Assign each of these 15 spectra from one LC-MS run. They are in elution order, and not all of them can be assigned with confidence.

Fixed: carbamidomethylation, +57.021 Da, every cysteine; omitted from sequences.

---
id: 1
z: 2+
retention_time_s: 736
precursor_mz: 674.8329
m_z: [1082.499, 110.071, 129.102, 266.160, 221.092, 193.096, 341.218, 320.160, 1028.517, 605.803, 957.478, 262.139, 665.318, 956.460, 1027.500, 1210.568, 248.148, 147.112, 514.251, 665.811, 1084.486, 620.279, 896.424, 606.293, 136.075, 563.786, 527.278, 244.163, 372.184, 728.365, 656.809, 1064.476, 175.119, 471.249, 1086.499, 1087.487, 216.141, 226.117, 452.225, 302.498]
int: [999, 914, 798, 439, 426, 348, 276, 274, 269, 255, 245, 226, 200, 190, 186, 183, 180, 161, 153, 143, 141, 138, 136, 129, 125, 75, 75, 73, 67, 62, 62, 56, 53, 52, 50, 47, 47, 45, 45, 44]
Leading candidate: HKGEYLTQEDK selected as M+1, probability 99%
Protein match: Neurexin-4 (A0A7M7Q7P0); Location: 1230-1240; Measured neutral mass: 1347.651 Da (M+1 peak)
Peak labels: y1 147.112, y2 262.139, y5 620.279, y7 896.424, y9 1082.499, y10²⁺ 605.803, b2 266.160, b4 452.225, b6 728.365, b8 957.478, y1-H2O 129.102, y9-H2O 1064.476, b2-H2O 248.148, parent-H2O²⁺ 665.318, parent-NH3²⁺ 665.811, imm(H) 110.071, imm(Y) 136.075

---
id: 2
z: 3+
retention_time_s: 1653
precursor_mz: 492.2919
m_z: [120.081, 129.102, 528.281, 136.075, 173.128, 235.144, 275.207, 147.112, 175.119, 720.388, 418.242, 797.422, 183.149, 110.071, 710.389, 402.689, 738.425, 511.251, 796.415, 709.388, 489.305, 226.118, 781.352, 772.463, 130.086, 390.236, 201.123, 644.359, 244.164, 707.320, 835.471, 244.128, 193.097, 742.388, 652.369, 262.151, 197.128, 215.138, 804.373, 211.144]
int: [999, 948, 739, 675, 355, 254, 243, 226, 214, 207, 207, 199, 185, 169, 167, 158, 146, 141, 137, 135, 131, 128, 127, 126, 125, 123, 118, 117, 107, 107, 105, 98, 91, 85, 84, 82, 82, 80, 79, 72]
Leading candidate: VKPVSQPPLPQQR selected as M+1, probability 80% / none of these, probability 20%
Measured neutral mass: 1473.854 Da (M+1 peak)
Peak labels: y1 175.119, y4 528.281, y6 738.425, y7 835.471, y7²⁺ 418.242, b2-NH3 211.144

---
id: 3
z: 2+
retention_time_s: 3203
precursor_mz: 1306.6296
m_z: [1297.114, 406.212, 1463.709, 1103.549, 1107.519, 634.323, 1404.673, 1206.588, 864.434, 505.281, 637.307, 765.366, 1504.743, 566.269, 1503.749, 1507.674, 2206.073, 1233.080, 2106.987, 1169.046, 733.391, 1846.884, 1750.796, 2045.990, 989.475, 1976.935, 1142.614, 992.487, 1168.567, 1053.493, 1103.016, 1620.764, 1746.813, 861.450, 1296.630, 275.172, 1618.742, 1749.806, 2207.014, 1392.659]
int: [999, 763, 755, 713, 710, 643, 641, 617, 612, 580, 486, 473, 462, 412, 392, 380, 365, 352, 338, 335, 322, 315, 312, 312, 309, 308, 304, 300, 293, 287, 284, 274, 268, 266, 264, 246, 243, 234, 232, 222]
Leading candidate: GKENHAQVQDVGEDLEQVEVMQK selected as M+2, probability 99%
Measured neutral mass: 2611.245 Da (M+2 peak)
Peak labels: y2 275.172, y3 406.212, y4 505.281, y5 634.323, y6 733.391, y7 861.450, y12 1404.673, y13 1503.749, y15 1746.813, b5 566.269, b6 637.307, b7 765.366, b8 864.434, b9 992.487, b10 1107.519, b11 1206.588, b13 1392.659, b14 1507.674, b15 1620.764, b16 1749.806, b18 1976.935, b19²⁺ 1053.493, b20²⁺ 1103.016, parent-H2O²⁺ 1296.630, parent-NH3²⁺ 1297.114, y13 iso1 1504.743, b16 iso1 1750.796

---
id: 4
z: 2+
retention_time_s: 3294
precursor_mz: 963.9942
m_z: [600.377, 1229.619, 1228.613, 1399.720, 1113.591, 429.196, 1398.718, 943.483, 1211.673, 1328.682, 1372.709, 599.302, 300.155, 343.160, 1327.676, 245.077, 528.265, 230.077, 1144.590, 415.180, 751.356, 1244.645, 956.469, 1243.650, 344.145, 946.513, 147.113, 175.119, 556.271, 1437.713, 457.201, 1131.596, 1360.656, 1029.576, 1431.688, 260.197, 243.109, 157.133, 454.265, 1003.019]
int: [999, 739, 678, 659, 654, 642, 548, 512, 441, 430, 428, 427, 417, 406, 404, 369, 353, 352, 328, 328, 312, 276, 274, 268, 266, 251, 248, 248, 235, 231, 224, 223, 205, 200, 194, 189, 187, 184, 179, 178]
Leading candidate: ALDEVAVDGLGGNDPDKIK selected as M+1, probability 99%
Protein match: Microtubule-actin cross-linking factor 1 (A0A7M7Q4I4); Location: 7236-7254; Measured neutral mass: 1925.974 Da (M+1 peak)
Peak labels: y1 147.113, y2 260.197, y5 600.377, y9 943.483, y11 1113.591, y12 1228.613, y13 1327.676, y14 1398.718, b3 300.155, b4 429.196, b5 528.265, b6 599.302, a2 157.133, internal ND 230.077, internal DE 245.077, internal AVDG 343.160, internal DEV 344.145, internal DEVA 415.180, internal PDKI 454.265, y12 iso1 1229.619, y13 iso1 1328.682, y14 iso1 1399.720

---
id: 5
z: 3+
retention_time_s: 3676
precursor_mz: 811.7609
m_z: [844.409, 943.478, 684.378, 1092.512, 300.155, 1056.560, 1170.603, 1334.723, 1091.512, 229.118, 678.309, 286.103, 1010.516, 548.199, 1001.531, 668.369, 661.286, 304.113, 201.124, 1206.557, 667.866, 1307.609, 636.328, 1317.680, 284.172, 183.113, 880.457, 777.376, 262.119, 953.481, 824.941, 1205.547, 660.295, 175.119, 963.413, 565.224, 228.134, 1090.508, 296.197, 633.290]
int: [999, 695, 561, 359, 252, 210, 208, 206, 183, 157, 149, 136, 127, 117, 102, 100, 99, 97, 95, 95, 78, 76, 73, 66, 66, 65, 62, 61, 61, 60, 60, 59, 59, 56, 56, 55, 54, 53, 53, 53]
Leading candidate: IDALNEQTNVPHVYAVGDVLHK selected as M+1, probability 90%
Measured neutral mass: 2432.261 Da (M+1 peak)
Peak labels: y2 284.172, y6 668.369, y9 1001.531, y12 1334.723, y12²⁺ 667.866, y15²⁺ 824.941, y17²⁺ 953.481, y18²⁺ 1010.516, b2 229.118, b3 300.155, y12-NH3 1317.680, y16-NH3²⁺ 880.457, a2 201.124, internal AVG 228.134

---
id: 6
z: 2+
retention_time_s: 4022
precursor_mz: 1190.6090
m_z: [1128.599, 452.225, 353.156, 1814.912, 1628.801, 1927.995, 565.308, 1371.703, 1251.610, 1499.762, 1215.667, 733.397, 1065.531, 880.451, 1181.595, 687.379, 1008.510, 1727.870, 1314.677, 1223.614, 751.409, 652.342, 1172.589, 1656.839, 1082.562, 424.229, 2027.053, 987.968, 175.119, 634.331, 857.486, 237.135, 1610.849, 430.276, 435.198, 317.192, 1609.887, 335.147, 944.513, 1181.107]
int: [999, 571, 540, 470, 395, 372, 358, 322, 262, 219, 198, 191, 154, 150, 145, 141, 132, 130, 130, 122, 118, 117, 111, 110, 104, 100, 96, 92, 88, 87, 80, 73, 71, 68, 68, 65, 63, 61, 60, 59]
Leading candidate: TNHVISVEQGWPSSGIGAEIAAR selected as M+1, probability 99%
Protein match: Pyruvate dehydrogenase E1 component subunit beta (A0A7M7G6J2); Location: 278-300; Measured neutral mass: 2379.203 Da (M+1 peak)
Peak labels: y1 175.119, y3 317.192, y4 430.276, y7 687.379, y9 857.486, y10 944.513, y12 1128.599, y13 1314.677, y14 1371.703, y15 1499.762, y16 1628.801, y17 1727.870, y18 1814.912, y19 1927.995, y20 2027.053, y21²⁺ 1082.562, b3 353.156, b4 452.225, b5 565.308, b6 652.342, b7 751.409, b8 880.451, b9 1008.510, b10 1065.531, b11 1251.610, b3-H2O 335.147, b4-NH3 435.198, b6-H2O 634.331, b7-H2O 733.397, a4 424.229, a11 1223.614, parent-H2O²⁺ 1181.107, parent-NH3²⁺ 1181.595, internal HV 237.135

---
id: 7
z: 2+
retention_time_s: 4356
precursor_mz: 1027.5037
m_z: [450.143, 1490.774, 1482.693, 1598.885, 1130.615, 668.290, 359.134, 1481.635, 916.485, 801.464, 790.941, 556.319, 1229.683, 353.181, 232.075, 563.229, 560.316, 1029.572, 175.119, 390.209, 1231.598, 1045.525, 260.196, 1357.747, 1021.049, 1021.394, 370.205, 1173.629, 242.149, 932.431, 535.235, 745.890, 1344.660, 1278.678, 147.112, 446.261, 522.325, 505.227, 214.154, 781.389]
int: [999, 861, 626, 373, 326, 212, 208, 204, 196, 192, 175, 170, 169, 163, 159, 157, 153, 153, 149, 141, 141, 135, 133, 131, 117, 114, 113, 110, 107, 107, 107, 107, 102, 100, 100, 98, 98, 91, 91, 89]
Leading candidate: M[+15.9949]GLPRVFFDMTADGAPVGR selected as M+1, probability 55% / MGLPRVFFDM[+15.9949]TADGAPVGR selected as M+1, probability 5% / none of these, probability 40%
The site of the modification is ambiguous.
Measured neutral mass: 2052.993 Da (M+1 peak)
Peak labels, taking the likeliest candidate: y1 175.119, y6 556.319, y14 1482.693

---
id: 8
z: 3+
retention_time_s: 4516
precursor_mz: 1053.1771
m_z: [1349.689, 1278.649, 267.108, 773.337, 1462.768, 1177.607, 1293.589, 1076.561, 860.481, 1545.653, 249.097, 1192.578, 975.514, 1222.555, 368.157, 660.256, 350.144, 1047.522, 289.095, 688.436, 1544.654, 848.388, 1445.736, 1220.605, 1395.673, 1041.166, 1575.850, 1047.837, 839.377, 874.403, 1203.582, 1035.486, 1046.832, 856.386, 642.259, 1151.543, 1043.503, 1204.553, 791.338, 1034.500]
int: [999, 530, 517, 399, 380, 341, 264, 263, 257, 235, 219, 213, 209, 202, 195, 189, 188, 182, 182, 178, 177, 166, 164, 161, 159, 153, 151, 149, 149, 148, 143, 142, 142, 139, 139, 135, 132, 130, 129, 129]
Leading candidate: EHTYELTYNAACQLIATTTDGDKSNLVK selected as M+1, probability 99%
Measured neutral mass: 3156.509 Da (M+1 peak)
Peak labels: y6 688.436, y8 860.481, y9 975.514, y10 1076.561, y11 1177.607, y12 1278.649, y13 1349.689, y14 1462.768, y15 1575.850, y22²⁺ 1192.578, y26²⁺ 1445.736, b2 267.108, b3 368.157, b5 660.256, b6 773.337, b7 874.403, b10 1222.555, b11 1293.589, b13²⁺ 791.338, b2-H2O 249.097, b3-H2O 350.144, b5-H2O 642.259, b7-H2O 856.386, b14-NH3²⁺ 839.377, parent-H2O³⁺ 1046.832, internal CQ 289.095

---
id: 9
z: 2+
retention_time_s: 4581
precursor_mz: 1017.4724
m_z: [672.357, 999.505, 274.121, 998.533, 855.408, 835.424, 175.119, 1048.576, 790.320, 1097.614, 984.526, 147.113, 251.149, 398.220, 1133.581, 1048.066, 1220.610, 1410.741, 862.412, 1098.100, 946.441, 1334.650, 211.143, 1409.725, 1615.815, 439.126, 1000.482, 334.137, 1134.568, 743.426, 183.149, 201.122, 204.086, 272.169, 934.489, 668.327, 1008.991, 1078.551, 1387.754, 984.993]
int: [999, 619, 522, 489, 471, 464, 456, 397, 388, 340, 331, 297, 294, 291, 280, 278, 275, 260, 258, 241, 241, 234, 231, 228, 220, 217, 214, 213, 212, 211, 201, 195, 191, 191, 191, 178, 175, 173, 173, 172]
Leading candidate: ICYDFNSGLQYPADELK selected as M+1, probability 90%
Protein match: NAD(+) kinase (100119584, A0A7M7LUD0); Location: 322-338; Measured neutral mass: 2032.930 Da (M+1 peak)
Peak labels: y1 147.113, y6 672.357, y7 835.424, y10 1133.581, y11 1220.610, y12 1334.650, b2 274.121, y8-NH3 946.441, internal CYD 439.126

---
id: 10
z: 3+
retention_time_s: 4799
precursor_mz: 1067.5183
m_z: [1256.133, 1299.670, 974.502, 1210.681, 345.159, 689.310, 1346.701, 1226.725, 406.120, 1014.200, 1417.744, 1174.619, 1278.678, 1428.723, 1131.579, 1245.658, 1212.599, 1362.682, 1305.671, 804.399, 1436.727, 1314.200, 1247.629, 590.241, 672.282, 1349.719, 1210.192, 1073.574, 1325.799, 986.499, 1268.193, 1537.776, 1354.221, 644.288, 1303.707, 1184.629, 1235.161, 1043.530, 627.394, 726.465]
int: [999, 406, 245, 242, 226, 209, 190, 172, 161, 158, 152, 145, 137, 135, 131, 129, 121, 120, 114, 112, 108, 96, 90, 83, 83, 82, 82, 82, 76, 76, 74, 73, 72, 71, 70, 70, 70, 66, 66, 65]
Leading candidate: ALCMNVPDDVILTGYTHPAPAEAGPITYGR selected as M+1, probability 90%
Protein match: Elongation factor Ts, mitochondrial (100114209, A0A7M7H8T5); Location: 174-203; Measured neutral mass: 3199.533 Da (M+1 peak)
Peak labels: y11 1131.579, y13 1299.670, y14 1436.727, y15 1537.776, y19²⁺ 986.499, y24²⁺ 1256.133, y25²⁺ 1305.671, y26²⁺ 1362.682, b3 345.159, b5 590.241, b6 689.310, b6-NH3 672.282, internal CMN 406.120

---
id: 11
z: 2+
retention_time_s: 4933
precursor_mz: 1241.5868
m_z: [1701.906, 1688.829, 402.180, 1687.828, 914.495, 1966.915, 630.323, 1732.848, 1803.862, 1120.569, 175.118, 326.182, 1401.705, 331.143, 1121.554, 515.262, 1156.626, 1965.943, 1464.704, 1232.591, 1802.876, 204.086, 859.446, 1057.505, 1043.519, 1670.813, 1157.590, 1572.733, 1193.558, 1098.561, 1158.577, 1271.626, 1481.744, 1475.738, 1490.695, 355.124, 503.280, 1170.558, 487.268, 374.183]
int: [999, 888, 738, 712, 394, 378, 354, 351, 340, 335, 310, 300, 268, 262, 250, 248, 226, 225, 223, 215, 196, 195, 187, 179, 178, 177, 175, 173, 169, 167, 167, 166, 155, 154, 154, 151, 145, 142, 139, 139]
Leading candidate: AGMAAIYDPDQNINFNELAEGVK selected as M+2, probability 30% / AGMAAIYDPDQN[+0.9840]INFNELAEGVK selected as M+1, probability 30% / AGMAAIYDPDQNIN[+0.9840]FNELAEGVK selected as M+1, probability 15% / AGMAAIYDPDQ[+0.9840]NINFNELAEGVK selected as M+1, probability 10%
The extra dalton could be deamidation or an isotope peak.
Protein match: Very long-chain fatty acid transport protein (100119540, A0A7M7H2M5); Location: 535-557; Measured neutral mass: 2481.159 Da (M+2 peak)
Peak labels, taking the likeliest candidate: y5 503.280, y8 859.446, y10 1120.569, y13 1475.738, y15 1687.828, y16 1802.876, y17 1965.943, b4 331.143, b5 402.180, b6 515.262, y15-NH3 1670.813, a5 374.183, a6 487.268, y15 iso1 1688.829

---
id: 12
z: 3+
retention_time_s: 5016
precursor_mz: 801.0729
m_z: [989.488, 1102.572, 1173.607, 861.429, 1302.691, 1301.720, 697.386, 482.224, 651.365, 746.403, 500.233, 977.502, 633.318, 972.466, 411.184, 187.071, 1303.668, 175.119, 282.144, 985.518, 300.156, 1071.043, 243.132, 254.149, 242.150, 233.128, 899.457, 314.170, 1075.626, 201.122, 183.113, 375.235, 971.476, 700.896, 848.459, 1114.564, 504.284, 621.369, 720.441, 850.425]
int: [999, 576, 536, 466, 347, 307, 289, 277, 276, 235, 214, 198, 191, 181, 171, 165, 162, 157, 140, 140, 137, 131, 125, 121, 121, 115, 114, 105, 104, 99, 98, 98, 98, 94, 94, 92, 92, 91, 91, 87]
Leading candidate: YPWGVVEVENLEHNDFIALR selected as M+1, probability 90%
Measured neutral mass: 2400.197 Da (M+1 peak)
Peak labels: y1 175.119, y7 848.459, y8 985.518, y9 1114.564, y15²⁺ 899.457, y17²⁺ 977.502, a2 233.128

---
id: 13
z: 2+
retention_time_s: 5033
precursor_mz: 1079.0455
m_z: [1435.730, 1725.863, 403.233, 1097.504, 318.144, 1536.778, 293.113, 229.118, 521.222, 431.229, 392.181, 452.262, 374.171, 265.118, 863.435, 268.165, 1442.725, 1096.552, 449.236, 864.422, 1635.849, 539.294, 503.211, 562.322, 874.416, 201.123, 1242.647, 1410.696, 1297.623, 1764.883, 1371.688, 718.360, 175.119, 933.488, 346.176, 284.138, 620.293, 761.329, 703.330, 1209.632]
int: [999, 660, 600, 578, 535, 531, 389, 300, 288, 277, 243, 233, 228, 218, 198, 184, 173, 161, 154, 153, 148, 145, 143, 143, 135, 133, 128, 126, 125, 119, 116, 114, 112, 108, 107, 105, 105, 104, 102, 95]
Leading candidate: EYVEVTPELYEEIISGSAK selected as M+1, probability 99%
Protein match: Very long-chain fatty acid transport protein (A0A7M7TCC7); Location: 630-648; Measured neutral mass: 2156.076 Da (M+1 peak)
Peak labels: y5 449.236, y6 562.322, y9 933.488, y10 1096.552, y11 1209.632, y13 1435.730, y14 1536.778, y15 1635.849, y16 1764.883, b2 293.113, b3 392.181, b4 521.222, b5 620.293, y2-NH3 201.123, y5-H2O 431.229, b3-H2O 374.171, b4-H2O 503.211, b6-H2O 703.330, a2 265.118, internal VE 229.118

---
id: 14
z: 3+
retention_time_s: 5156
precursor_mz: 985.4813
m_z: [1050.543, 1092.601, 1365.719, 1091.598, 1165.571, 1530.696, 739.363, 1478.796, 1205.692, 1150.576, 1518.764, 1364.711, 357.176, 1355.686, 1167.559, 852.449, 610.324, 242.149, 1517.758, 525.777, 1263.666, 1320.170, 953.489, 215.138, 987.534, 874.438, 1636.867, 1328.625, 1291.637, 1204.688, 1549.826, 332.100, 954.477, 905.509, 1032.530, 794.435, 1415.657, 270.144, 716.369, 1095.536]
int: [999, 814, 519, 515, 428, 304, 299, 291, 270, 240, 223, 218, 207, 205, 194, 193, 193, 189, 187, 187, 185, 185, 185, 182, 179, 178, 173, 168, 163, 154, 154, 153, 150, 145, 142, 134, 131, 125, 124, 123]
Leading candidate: SSLSIQFVEGQFVDSYDPTIENTFTK selected as M+2, probability 90%
Protein match: Rheb (100113870, A0A7M7LTR9); Location: 19-44; Measured neutral mass: 2953.422 Da (M+2 peak)
Peak labels: y5 610.324, y6 739.363, y7 852.449, y8 953.489, y9 1050.543, y9²⁺ 525.777, y10 1165.571, y11 1328.625, y12 1415.657, y13 1530.696, y19²⁺ 1095.536, y9-H2O 1032.530, b3-H2O 270.144, b4-H2O 357.176

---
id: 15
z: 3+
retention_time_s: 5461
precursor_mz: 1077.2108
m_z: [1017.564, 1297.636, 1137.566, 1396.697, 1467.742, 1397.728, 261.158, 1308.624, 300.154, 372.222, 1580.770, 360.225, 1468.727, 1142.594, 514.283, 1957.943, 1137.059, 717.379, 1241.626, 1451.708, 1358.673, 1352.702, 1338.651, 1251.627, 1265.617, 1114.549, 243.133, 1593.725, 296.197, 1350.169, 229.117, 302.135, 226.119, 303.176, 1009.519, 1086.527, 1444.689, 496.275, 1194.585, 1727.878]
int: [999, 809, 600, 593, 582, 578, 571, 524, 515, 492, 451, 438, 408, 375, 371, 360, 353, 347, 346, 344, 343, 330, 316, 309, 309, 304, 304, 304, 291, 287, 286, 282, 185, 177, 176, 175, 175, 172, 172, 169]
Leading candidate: VLTEAVDDITTIDDFLAVSENHILEDVNK selected as M+1, probability 90%
Measured neutral mass: 3228.611 Da (M+1 peak)
Peak labels: y2 261.158, y3 360.225, y6 717.379, y11 1297.636, y12 1396.697, y13 1467.742, y15 1727.878, y17 1957.943, y19²⁺ 1086.527, y20²⁺ 1137.059, y23²⁺ 1308.624, b5 514.283, b3-H2O 296.197, b5-H2O 496.275, internal EAV 300.154, internal TEA 302.135, y20²⁺ iso1 1137.566

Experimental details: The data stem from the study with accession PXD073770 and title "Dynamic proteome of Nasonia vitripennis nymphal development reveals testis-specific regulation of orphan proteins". The sample comes from Nasonia vitripennis. The protein sample was treated with trypsin for digestion. Measurements were performed with Q Exactive HF as the instrument.